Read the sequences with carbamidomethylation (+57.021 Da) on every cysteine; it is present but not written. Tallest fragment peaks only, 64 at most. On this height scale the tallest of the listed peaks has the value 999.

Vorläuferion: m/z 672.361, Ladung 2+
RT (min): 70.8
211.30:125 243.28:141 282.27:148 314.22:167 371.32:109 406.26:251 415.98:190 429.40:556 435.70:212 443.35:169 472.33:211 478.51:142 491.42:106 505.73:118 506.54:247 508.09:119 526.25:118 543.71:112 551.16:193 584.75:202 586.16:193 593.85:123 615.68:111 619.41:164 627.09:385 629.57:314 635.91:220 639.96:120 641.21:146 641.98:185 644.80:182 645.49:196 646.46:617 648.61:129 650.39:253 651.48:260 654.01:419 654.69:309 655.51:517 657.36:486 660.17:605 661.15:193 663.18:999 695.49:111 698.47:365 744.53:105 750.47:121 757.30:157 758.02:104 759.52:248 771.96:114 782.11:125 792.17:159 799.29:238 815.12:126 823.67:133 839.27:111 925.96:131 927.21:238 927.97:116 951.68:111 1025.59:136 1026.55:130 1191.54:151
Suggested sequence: DVQELLTQYTK(+6)
Chance of being right: 95%
Other contenders: -
Modifications: a heavy SILAC label on K11
Formula: C53[13C]6H96N14O21
Monoisotopic mass: 1342.7076 Da
Intensity explained: 19%
Bond coverage: 4 of 10
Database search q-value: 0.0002
Source protein: Signal recognition particle subunit SRP54 (Srp54, P14576)
Residues: 416-426
Measured neutral mass: 1342.707 Da
Order not fixed by the main ion series: D1-E4, T7-T10
Fragment matches: b(4) at 472.33 | y(5) at 646.46 | p-H2O^2 at 663.18 | b(6) at 698.47 | y(6) at 759.52 | b(10) at 1191.54

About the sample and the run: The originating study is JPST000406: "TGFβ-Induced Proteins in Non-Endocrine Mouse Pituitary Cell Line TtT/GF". In terms of species, the sample is from Mus musculus. Sample details: strain: TtT/GF; material: cultured cells; silac mix: vehicle (light) and SB431542 TGFβ receptor I inhibitor (heavy); fraction: fraction 2. The proteins underwent trypsin digestion. Instrument for these spectra: LTQ Orbitrap. Fragment m/z values are accurate only to about 0.5.